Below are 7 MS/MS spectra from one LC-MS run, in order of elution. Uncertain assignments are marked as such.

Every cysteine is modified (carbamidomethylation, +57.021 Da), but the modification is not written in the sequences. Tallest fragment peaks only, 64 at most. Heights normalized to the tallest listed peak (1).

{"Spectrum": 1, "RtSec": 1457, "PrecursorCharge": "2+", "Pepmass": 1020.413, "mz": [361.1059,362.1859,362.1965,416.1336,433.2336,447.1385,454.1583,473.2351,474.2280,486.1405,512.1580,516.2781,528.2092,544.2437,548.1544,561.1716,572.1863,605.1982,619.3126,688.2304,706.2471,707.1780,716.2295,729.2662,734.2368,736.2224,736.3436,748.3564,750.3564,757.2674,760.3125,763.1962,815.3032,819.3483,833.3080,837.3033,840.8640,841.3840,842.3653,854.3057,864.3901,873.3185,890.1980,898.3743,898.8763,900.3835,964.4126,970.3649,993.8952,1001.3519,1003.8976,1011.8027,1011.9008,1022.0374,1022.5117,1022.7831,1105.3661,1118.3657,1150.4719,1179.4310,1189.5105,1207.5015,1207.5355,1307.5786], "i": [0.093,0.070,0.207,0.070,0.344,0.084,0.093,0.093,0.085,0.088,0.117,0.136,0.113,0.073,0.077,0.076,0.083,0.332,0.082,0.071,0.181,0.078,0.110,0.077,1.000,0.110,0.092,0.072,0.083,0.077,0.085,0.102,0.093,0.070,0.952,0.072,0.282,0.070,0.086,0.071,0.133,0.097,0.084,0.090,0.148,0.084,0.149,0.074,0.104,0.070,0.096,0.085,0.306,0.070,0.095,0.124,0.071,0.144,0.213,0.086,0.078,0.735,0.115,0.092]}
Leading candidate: DEDSGTEVGEGTDEWAQSK
Assignment confidence: firm
Bonds covered: 12 of 18
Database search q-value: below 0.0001
Fragment assignments:
m/z 734.24: b7
m/z 833.31: b8
m/z 1207.50: y11
m/z 433.23: y4
m/z 605.20: b6
m/z 1011.90: parent-17^2
m/z 840.86: y16^2
m/z 1150.47: y10
m/z 362.20: y3
m/z 706.25: a7
m/z 964.41: y8
m/z 898.88: y17^2 M+1
m/z 716.23: b7-18
m/z 815.30: b8-18
m/z 898.37: y17^2
m/z 486.14: b5-18
m/z 760.31: y14-17^2
m/z 447.14: b4
m/z 619.31: y5
m/z 1189.51: y11-18
m/z 748.36: y6
m/z 1001.35: b10-18

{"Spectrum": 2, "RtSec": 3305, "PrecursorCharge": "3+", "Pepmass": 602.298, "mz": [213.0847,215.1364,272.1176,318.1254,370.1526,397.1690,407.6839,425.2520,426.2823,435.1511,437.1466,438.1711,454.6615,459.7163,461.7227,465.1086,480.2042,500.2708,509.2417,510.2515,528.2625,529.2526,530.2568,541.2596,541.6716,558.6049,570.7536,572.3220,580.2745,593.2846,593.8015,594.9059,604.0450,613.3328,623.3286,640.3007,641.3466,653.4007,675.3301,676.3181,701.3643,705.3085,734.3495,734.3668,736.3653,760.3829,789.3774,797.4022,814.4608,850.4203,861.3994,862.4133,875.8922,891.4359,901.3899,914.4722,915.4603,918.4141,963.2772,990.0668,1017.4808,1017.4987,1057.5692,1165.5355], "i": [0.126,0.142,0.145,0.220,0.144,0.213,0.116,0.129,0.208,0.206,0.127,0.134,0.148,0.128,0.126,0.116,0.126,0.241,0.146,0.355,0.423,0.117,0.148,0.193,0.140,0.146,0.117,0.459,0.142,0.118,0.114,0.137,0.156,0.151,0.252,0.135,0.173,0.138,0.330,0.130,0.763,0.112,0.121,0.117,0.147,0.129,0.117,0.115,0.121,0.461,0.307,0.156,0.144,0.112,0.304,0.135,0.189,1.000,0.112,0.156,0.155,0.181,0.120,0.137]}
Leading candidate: LPSETIFVGCEFLHR
Assignment confidence: firm
Bonds covered: 8 of 14
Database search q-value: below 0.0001
Fragment assignments:
m/z 918.41: y7
m/z 701.36: y5
m/z 572.32: y4
m/z 528.26: b5
m/z 510.25: b5-18
m/z 675.33: internal PSETIF
m/z 861.40: y6
m/z 901.39: y7-17
m/z 623.33: b6-18
m/z 500.27: a5
m/z 318.13: internal SET
m/z 1017.50: y8
m/z 641.35: b6
m/z 509.24: y8^2
m/z 425.25: y3
m/z 459.72: y7^2
m/z 437.15: internal CEF
m/z 789.38: y13-17^2

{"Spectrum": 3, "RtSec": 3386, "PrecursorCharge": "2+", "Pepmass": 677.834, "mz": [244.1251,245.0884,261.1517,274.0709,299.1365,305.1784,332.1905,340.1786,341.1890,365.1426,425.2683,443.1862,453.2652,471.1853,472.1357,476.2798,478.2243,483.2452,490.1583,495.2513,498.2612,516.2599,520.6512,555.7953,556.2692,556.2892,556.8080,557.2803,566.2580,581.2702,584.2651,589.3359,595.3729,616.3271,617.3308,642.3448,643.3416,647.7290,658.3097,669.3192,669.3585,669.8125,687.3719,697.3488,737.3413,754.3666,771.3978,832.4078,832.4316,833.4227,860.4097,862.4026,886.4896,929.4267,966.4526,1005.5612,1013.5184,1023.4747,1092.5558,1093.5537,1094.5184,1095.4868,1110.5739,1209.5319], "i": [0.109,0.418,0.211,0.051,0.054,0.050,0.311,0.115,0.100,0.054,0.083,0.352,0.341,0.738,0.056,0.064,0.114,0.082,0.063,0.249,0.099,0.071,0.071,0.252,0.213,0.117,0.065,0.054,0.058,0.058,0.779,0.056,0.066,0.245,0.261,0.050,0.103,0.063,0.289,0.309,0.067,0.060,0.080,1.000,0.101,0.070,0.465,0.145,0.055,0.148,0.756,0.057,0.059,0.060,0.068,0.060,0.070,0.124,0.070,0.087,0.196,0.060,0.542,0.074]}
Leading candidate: EYYKYLYANK
Assignment confidence: fair
Alternative assignments: EYYKLYYANK - speculative
Fragment assignments for the first candidate:
m/z 584.27: b4
m/z 860.41: b6
m/z 771.40: y6
m/z 332.19: y3
m/z 669.32: parent-17^2
m/z 495.25: y4
m/z 556.27: a4
m/z 261.15: y2
m/z 1094.52: b8
m/z 1023.47: b7
m/z 478.22: y4-17
m/z 244.13: y2-17
m/z 754.37: y6-17
m/z 566.26: b4-18

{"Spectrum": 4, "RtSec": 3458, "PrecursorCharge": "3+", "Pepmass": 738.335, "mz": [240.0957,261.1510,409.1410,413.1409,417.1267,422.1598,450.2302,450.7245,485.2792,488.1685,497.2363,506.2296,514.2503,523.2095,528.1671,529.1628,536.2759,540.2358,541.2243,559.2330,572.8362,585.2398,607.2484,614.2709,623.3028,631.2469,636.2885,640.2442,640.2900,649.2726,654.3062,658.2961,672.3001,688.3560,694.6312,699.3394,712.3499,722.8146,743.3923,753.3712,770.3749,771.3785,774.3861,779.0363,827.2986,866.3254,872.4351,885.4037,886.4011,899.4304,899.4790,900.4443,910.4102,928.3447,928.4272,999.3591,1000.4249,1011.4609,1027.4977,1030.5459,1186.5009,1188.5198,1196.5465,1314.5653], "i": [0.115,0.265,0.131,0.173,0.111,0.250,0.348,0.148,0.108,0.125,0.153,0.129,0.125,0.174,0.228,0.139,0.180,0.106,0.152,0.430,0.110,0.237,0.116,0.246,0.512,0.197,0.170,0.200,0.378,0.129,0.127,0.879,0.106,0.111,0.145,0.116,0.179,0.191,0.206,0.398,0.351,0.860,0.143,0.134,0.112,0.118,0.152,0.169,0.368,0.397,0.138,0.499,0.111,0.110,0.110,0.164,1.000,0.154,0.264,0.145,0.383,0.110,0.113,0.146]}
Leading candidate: VPDGSTTLQQWDDFSQFNK
Assignment confidence: firm
Bonds covered: 10 of 18
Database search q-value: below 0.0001
Fragment assignments:
m/z 1000.42: y8
m/z 658.30: b7
m/z 771.38: b8
m/z 623.30: y5
m/z 559.23: internal PDGSTT
m/z 753.37: b8-18
m/z 899.43: b9
m/z 1186.50: y9
m/z 640.29: b7-18
m/z 770.37: y6
m/z 261.15: y2
m/z 1027.50: b10
m/z 585.24: y9-17^2
m/z 536.28: y4
m/z 885.40: y7
m/z 1314.57: y10
m/z 649.27: y10-17^2
m/z 1196.55: b11-17

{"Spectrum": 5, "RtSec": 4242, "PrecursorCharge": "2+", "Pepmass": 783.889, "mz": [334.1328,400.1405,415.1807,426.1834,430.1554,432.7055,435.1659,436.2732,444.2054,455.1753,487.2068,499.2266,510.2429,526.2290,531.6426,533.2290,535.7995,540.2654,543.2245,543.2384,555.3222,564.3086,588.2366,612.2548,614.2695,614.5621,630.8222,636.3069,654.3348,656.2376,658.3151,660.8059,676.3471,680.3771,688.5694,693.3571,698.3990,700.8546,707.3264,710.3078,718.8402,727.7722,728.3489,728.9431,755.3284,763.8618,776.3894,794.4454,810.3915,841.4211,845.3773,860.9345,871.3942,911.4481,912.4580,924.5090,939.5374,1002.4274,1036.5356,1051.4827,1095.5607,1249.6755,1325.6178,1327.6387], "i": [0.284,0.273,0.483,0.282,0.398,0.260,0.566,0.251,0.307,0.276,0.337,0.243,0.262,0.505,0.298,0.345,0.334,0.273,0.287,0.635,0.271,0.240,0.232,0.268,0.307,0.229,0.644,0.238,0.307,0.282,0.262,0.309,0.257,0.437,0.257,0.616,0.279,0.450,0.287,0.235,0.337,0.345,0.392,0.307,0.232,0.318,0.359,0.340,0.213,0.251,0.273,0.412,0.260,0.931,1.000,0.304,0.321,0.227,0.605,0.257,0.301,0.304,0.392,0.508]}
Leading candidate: LQDDALAFEEFLR
Assignment confidence: good
Bonds covered: 6 of 12
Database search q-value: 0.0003
Fragment assignments:
m/z 912.46: y7 M+1
m/z 911.45: y7
m/z 543.24: b5
m/z 693.36: y5
m/z 1325.62: y11
m/z 718.84: y12-17^2
m/z 1095.56: y9
m/z 455.18: b4-17
m/z 564.31: y4

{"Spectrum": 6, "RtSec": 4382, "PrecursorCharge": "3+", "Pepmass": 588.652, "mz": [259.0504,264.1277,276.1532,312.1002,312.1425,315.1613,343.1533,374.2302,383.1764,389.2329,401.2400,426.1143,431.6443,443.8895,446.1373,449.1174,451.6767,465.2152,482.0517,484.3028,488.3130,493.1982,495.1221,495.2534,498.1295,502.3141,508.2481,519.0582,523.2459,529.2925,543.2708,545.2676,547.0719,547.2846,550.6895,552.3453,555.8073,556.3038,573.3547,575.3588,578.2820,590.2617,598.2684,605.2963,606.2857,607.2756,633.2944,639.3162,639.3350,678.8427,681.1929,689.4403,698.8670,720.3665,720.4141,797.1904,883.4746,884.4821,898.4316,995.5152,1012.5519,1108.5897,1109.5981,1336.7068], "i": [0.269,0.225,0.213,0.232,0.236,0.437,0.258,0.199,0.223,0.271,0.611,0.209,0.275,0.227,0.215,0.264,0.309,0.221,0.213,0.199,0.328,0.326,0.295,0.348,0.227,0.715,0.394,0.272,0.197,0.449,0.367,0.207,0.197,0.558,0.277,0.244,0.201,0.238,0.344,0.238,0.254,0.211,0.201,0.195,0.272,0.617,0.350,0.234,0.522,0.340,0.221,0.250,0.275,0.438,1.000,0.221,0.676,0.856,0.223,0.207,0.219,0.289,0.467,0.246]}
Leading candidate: VTDINLPQYFAIIEK
Assignment confidence: good
Bonds covered: 8 of 14
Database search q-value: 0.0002
Fragment assignments:
m/z 720.41: y6
m/z 502.31: y4
m/z 883.47: y7
m/z 639.34: b6-17
m/z 543.27: b5
m/z 573.35: y5
m/z 1108.59: y9
m/z 389.23: y3
m/z 276.15: y2
m/z 484.30: y4-18

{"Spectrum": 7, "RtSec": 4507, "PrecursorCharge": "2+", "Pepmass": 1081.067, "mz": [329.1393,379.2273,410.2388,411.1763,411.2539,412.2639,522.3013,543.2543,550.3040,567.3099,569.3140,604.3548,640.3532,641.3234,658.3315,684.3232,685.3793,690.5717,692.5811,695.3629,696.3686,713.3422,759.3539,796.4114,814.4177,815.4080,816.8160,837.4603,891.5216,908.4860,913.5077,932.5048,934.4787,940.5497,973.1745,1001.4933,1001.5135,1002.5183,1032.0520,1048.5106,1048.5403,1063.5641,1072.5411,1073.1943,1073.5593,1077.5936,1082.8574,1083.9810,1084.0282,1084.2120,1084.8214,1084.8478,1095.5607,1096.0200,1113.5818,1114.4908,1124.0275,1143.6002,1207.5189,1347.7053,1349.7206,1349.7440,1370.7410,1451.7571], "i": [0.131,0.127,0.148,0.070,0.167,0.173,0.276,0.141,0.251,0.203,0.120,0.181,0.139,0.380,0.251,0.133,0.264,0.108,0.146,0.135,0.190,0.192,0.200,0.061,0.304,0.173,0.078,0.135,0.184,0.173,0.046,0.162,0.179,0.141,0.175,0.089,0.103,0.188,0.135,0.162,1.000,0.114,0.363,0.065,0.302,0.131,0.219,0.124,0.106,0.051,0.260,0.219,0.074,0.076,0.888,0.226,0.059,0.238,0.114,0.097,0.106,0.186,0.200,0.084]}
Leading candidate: TPVLSSQTWLPNPVVYMTK
Assignment confidence: good
Bonds covered: 6 of 18
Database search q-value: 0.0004
Fragment assignments:
m/z 1048.54: y9
m/z 1113.58: b10
m/z 641.32: y5
m/z 1072.54: parent-17^2
m/z 814.42: b8
m/z 1143.60: y10-18
m/z 567.31: b6-18
m/z 696.37: b7-17
m/z 934.48: y8-17
m/z 411.25: b4
m/z 932.50: y16^2
m/z 410.24: internal NPVV
m/z 695.36: b7-18
m/z 837.46: y7
m/z 1347.71: y11
m/z 1095.56: b10-18
m/z 796.41: b8-18

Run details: Recorded for this sample: organism: Macaca fascicularis; material: sperm. Proteins were digested with trypsin. Data acquired on timsTOF Pro.